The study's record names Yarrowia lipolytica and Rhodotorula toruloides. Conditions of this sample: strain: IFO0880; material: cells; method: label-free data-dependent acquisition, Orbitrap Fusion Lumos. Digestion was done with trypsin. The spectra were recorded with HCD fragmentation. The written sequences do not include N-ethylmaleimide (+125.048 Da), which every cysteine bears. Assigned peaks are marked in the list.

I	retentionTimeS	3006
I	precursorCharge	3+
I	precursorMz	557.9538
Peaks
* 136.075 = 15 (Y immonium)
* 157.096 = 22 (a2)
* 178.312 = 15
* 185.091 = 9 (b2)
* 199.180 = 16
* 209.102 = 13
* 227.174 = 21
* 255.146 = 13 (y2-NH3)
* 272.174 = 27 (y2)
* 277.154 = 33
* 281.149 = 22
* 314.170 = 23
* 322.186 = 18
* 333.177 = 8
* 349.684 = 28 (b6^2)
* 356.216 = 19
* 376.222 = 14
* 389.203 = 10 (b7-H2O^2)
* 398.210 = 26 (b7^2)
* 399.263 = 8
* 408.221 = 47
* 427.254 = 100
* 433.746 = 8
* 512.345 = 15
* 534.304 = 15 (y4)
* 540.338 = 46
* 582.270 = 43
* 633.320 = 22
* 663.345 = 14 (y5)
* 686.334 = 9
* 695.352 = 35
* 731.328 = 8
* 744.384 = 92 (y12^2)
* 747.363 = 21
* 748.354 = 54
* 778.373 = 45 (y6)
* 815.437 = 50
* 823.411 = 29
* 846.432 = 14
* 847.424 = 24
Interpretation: SPPRYPPVDEYVPR
Estimated probability: 99%
Modified residues: none
Elemental formula: C77H114N20O22
Calculated mass: 1670.8417 Da
Intensity explained: 30%
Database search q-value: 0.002
Measured neutral mass: 1670.840 Da
Probable co-eluting peptide: AHLMEIQVNGGSVADK (3+), giving b2 209.102, b3 322.186, y3 333.177, b5 582.270, y7 633.320, b6 695.352, y8 747.363, b7 823.411, y9 846.432